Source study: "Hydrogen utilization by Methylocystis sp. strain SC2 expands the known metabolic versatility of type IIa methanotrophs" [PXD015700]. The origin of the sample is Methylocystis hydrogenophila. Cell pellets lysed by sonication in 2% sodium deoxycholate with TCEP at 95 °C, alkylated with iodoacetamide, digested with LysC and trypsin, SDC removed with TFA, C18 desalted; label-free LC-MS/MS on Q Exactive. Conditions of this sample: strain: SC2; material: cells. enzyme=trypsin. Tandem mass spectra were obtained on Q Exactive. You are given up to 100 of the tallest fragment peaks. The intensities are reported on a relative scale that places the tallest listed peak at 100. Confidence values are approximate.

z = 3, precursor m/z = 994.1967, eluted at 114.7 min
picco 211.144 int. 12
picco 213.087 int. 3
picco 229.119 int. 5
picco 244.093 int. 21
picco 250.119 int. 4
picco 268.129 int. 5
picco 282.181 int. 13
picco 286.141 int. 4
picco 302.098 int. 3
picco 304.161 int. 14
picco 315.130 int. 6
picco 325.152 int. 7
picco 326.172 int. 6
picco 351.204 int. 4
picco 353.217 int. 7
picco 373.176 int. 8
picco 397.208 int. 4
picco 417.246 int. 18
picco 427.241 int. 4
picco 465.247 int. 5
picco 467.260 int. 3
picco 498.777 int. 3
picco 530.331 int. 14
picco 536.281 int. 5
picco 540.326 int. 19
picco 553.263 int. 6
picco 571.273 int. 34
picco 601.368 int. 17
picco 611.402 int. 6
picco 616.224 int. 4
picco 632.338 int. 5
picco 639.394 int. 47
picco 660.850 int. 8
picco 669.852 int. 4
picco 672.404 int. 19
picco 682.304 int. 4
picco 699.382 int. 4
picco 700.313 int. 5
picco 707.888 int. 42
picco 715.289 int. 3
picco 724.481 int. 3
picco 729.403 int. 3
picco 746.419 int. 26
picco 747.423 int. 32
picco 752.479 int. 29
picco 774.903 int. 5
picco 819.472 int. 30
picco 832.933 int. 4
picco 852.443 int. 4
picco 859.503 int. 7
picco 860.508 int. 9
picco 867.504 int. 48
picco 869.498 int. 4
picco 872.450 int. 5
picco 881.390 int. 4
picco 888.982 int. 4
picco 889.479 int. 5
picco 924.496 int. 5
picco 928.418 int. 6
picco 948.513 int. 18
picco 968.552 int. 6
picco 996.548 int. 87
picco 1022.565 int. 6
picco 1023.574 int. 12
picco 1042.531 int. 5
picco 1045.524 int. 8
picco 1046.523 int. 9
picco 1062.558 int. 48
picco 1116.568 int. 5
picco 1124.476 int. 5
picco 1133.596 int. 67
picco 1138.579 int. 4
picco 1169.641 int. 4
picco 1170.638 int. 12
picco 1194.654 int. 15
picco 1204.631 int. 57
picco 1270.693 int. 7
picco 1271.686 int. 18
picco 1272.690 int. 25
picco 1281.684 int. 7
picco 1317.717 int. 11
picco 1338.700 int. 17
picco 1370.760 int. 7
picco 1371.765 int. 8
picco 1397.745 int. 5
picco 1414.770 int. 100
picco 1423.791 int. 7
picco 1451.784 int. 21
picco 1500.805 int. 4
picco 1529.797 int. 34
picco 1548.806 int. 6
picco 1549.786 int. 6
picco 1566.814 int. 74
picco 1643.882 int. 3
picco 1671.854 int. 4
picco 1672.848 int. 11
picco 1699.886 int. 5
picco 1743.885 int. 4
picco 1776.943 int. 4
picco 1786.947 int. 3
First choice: RAQALVLDEPTSGLDPLAANEFAALIER, secure, 99%
PTMs: none | Formula: C131H214N36O43 | Calculated mass: 2979.5665 Da | Precursor error: +0.6 ppm | Share of listed intensity explained: 78% | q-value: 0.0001 | Protein: ABC transporter ATP-binding protein (F7D13_08475, A0ABX6EHF4) | Residues: 151-178
Fragment annotation: 1414.770 [y13], 996.548 [b9], 1566.814 [b15], 1133.596 [y10], 1204.631 [y11], 1062.558 [y9], 867.504 [b8], 639.394 [b6], 707.888 [y13 2+], 571.273 [int(PTSGLD)], 1529.797 [y14], 819.472 [y7], 752.479 [b7], 1451.784 [b14], 244.093 [int(NE)], 672.404 [y6], 540.326 [b5], 417.246 [y3], 948.513 [y8], 601.368 [y5], 1338.700 [b13], 1194.654 [b11], 304.161 [y2], 530.331 [y4], 282.181 [int(PLA)], 211.144 [int(PL)], 1317.717 [y12], 1046.523 [y9-NH3 iso1], 660.850 [b13-H2O 2+], 1045.524 [y9-NH3], 353.217 [int(PLAA)], 1423.791 [a14], 1281.684 [b12], 315.130 [int(ANE)], 611.402 [a6], 968.552 [a9], 1549.786 [b15-NH3], 326.172 [int(LDP)], 1548.806 [b15-H2O], 889.479 [b17 2+ iso1], 1397.745 [y13-NH3], 924.496 [b18 2+], 268.129 [int(PTS-H2O)], 1116.568 [y10-NH3], 229.119 [int(LD)], 774.903 [b15-H2O 2+], 632.338 [b12-H2O 2+], 1776.943 [b17], 427.241 [b4], 397.208 [int(DPLA)], 699.382 [y13-NH3 2+], 286.141 [int(PTS)], 888.982 [b17 2+], 669.852 [b13 2+], 213.087 [int(DP)], 467.260 [int(PLAAN)], 1786.947 [y17], 724.481 [a7], 498.777 [b9 2+]